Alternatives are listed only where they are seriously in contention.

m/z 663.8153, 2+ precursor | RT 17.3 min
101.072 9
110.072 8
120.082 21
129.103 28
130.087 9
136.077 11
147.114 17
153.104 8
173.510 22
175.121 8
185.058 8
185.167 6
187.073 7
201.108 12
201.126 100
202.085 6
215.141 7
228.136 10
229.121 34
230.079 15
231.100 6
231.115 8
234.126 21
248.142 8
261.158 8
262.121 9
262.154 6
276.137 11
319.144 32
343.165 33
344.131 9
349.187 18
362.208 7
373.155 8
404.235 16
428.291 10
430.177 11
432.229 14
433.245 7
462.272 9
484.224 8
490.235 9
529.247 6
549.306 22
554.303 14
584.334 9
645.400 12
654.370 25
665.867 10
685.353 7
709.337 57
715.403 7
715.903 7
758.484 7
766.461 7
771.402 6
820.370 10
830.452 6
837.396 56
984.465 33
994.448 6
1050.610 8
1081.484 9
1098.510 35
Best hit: DINFQC(+57.02)SLSSR [99%]
PTMs: carbamidomethylation on C6; Molecular formula: C54H87N17O20S; Calculated monoisotopic mass: 1325.6034 Da; Mass error: +9.5 ppm; Explained intensity: 55%; From protein: Elongation factor 3A (YEF3, P16521); Protein positions: 686-696; Neutral mass: 1325.616 Da; Specificity: one end was not made by the enzyme
Identified fragments:
* 101.072 = Q immonium
* 120.082 = F immonium
* 175.121 = y1
* 201.126 = a2
* 228.136 = int IN
* 229.121 = b2
* 234.126 = int NF-28
* 248.142 = int FQ-28
* 262.121 = int NF
* 262.154 = y2
* 276.137 = int FQ
* 343.165 = b3
* 349.187 = y3
* 462.272 = y4
* 484.224 = y8-17(2+)
* 490.235 = b4
* 549.306 = y5
* 709.337 = y6
* 820.370 = y7-17
* 837.396 = y7
* 984.465 = y8
* 1081.484 = y9-17
* 1098.510 = y9

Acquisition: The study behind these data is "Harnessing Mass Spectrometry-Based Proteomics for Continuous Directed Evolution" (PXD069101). Derived from Saccharomyces cerevisiae. Yeast OrthoRep populations carrying the Arabidopsis methionine synthases AtMS1 or AtMS2 were continuously evolved under rising selenomethionine in methionine-free medium. Label-free untargeted proteomics compared evolved with unevolved (starter) populations of each enzyme to assess target enzyme abundance and host methionine metabolic adaptation. Proteins were digested with trypsin. Fragmentation method: HCD.